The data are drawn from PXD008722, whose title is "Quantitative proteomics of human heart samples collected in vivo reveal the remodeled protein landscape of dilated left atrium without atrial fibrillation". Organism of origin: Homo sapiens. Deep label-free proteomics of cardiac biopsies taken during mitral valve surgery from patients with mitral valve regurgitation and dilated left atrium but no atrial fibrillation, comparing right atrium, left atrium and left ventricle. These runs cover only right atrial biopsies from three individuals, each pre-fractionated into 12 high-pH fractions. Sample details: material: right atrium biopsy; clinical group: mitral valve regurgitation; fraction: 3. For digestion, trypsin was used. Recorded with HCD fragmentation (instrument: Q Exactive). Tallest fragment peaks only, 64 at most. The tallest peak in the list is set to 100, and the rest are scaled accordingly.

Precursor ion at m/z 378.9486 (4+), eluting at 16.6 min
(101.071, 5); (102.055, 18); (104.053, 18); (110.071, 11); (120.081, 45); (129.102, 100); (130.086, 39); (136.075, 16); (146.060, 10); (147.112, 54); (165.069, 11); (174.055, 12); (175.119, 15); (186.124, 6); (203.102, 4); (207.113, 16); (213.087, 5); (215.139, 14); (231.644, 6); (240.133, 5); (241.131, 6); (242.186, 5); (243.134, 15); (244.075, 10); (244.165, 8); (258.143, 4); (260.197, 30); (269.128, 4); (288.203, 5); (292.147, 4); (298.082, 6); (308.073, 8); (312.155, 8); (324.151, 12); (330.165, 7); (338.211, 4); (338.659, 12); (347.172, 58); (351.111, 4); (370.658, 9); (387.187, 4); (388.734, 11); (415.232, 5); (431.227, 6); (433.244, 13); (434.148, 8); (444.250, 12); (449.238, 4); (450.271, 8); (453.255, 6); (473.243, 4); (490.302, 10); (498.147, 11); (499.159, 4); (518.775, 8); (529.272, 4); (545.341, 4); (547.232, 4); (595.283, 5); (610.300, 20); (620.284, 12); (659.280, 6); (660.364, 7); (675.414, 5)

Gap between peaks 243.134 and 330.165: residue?
The difference is 87.031, which corresponds to serine (S), residue mass 87.032.

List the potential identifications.
LESFMETGKGASKK (confident, 99%)

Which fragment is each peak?
147.112 (y1 +K); 490.302 (y5); 675.414 (y7 +GK); 338.211 (y7^2+); 388.734 (y8^2+ +T); 453.255 (y9^2+ +E); 518.775 (y10^2+ +M); 243.134 (b2 +LE); 330.165 (b3 +S); 129.102 (y1-H2O); 130.086 (y1-NH3); 444.250 (y9-H2O^2+); 312.155 (b3-H2O); 215.139 (a2); 102.055 (E immonium); 104.053 (M immonium); 120.081 (F immonium)

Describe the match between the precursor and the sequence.
Theory gives m/z 378.9486; the error is then -0.1 ppm.